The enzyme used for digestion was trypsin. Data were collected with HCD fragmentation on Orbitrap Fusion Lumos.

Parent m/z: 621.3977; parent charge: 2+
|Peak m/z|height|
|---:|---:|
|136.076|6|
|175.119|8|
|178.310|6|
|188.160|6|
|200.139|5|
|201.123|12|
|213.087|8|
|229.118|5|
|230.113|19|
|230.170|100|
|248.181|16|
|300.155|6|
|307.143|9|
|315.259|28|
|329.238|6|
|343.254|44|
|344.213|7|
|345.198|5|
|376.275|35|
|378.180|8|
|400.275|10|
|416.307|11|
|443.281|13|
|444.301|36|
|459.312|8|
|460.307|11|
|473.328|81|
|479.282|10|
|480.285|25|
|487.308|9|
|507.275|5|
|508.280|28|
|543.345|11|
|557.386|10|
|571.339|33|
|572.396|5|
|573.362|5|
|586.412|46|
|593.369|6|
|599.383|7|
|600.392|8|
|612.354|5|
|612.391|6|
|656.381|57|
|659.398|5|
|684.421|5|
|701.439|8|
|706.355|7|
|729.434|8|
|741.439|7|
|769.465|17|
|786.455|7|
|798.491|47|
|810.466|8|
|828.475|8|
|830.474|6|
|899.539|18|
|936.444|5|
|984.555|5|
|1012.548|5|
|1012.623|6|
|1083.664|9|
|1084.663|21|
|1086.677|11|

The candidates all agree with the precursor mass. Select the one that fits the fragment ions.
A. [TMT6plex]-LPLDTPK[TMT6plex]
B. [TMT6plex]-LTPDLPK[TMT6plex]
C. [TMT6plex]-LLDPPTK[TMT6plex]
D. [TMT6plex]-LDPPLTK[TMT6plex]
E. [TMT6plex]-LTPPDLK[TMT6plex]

The answer is [TMT6plex]-LTPDLPK[TMT6plex], option B.

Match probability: 99%
Peak assignments: internal-DL-CO at 201.123, internal-PD at 213.087, internal-DL at 229.118, tag ion at 230.170, a1 at 315.259, b1 at 343.254, y1 at 376.275, a2 at 416.307, b2 at 444.301, y2 at 473.328, y3 at 586.412, precursor-H2O^2+ at 612.391, b4 at 656.381, y4 at 701.439, b5 at 769.465, y5 at 798.491, y6 at 899.539